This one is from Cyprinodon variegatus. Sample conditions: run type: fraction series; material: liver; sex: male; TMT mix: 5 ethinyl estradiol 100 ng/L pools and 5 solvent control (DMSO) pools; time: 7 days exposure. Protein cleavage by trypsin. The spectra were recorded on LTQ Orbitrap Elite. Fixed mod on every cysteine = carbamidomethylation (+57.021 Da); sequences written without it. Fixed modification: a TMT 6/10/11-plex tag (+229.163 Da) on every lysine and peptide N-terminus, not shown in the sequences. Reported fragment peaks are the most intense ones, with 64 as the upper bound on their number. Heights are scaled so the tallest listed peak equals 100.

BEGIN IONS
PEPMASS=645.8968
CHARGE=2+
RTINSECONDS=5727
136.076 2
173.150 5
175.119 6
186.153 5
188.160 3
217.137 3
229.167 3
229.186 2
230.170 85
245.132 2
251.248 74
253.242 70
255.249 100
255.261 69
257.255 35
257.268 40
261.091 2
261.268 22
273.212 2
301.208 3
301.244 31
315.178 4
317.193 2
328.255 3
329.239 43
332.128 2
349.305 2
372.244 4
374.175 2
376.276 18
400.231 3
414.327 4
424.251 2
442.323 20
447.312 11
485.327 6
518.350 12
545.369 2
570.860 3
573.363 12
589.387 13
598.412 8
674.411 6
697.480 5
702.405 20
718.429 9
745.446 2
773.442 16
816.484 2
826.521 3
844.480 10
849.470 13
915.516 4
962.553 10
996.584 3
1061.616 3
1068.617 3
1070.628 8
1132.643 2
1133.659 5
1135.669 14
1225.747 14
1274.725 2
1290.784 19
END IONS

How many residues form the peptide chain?
Peptide length = 8 residues.

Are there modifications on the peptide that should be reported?
No, none to report.

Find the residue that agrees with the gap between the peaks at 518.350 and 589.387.
The gap amounts to 71.037; the matching residue is alanine (A) at residue mass 71.037.

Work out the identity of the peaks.
230.170 cleaved tag; 301.244 a1; 329.239 b1; 332.128 int(MEA); 374.175 int(IME); 376.276 y1; 414.327 a2; 442.323 b2; 447.312 y2; 518.350 y3; 545.369 a3; 573.363 b3; 589.387 y4; 674.411 a4; 702.405 b4; 718.429 y5; 745.446 a5; 773.442 b5; 816.484 a6; 844.480 b6; 849.470 y6; 915.516 b7; 962.553 y7; 1290.784 prec

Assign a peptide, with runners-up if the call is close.
VIMEAAAK
Confidence: very strong, 99%

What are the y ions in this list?
y1, y2, y3, y4, y5, y6 and y7.

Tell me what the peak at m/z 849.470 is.
m/z 849.470: y6, the last 6 residues (MEAAAK), charge 1+.

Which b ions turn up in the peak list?
b1, b2, b3, b4, b5, b6 and b7.

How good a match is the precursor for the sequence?
The expected m/z is 645.8964, making the error +0.6 ppm.